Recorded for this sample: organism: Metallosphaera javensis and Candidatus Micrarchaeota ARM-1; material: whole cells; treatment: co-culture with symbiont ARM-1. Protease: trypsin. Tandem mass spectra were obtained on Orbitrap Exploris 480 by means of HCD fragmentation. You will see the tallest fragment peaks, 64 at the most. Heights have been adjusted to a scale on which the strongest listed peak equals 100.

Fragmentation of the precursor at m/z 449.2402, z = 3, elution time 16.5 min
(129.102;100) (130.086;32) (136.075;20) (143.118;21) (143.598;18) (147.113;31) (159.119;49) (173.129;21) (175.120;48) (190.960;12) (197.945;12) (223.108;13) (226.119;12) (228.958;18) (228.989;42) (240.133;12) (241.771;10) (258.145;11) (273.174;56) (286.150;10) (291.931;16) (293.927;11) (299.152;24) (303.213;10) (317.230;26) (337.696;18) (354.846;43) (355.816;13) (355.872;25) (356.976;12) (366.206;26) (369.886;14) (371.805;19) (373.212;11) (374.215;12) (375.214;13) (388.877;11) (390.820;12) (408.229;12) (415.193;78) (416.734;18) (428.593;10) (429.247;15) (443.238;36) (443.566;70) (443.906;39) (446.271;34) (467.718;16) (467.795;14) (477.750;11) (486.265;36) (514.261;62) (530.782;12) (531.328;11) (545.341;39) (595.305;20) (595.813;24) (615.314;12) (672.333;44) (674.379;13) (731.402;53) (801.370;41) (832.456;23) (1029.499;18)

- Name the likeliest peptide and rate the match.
  REEVTGEVEK(+14.02)R, 85% or REEVTGEVE(+14.02)KR, 5%
These differ only in where the modification sits.

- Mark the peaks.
  - 159.119: y2++
- 175.120: y1
- 240.133: int. VTG-H2O
- 258.145: int. VTG
- 273.174: y4++
- 286.150: b2
- 299.152: b5-H2O++
- 317.230: y2
- 337.696: y5++
- 366.206: y6++
- 415.193: b3
- 416.734: y7++
- 429.247: y3-NH3
- 443.238: parent-H2O+++
- 443.566: parent-NH3+++
- 446.271: y3
- 486.265: a4
- 514.261: b4
- 530.782: y9++
- 545.341: y4
- 595.305: y10++
- 615.314: b5
- 672.333: b6
- 674.379: y5
- 731.402: y6
- 801.370: b7
- 832.456: y7
- 1029.499: b9

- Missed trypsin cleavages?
  Yes: after R1 (1 in all).

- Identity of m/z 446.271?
  The identity of the m/z 446.271 peak is y3: the last 3 residues (EKR), charge 1+.

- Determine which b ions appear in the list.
  b2, b3, b4, b5, b6, b7 and b9.

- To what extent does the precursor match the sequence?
  The m/z calculates to 449.2405, so the error is -0.7 ppm.